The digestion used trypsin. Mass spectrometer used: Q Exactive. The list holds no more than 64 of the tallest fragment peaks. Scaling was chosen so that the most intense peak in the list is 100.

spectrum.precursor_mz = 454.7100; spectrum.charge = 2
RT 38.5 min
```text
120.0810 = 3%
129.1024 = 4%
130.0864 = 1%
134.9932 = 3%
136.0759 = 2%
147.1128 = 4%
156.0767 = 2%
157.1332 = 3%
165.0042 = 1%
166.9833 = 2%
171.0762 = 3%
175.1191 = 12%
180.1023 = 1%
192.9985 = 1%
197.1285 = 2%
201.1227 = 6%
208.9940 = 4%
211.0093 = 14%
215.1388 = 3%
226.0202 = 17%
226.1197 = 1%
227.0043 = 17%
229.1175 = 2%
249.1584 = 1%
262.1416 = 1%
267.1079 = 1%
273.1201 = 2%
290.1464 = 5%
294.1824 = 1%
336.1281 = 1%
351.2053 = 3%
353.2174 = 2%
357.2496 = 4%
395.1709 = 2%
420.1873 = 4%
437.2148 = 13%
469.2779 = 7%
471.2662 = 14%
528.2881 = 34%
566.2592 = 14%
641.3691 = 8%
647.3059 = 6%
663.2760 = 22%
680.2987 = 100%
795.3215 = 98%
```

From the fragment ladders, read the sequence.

A precursor at m/z 454.7100 with charge 2+ means a neutral mass of 907.405 Da.

y ladder as read from the C-terminus, with water plus a proton (19.018) as the base:
y1 175.1191: +156.1013 = R
y2 290.1464: +115.0273 = D
y3 437.2148: +147.0684 = F
y4 566.2592: +129.0444 = E
y5 680.2987: +114.0395 = N
y6 795.3215: +115.0228 = D
The gap from the last y ion to the whole peptide (MH+) is 113.09, which corresponds to L/I

For the matched peptide, LDNEFDR, the calculated mass is 907.404 Da. The ladders do not distinguish L from I.

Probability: 0.99
Marked peaks:
- 175.1191: y1 +R
- 290.1464: y2 +D
- 437.2148: y3 +F
- 566.2592: y4 +E
- 680.2987: y5 +N
- 795.3215: y6 +D
- 229.1175: b2 +LD
- 273.1201: y2-NH3
- 420.1873: y3-NH3
- 663.2760: y5-NH3
- 201.1227: a2
- 120.0810: immonium F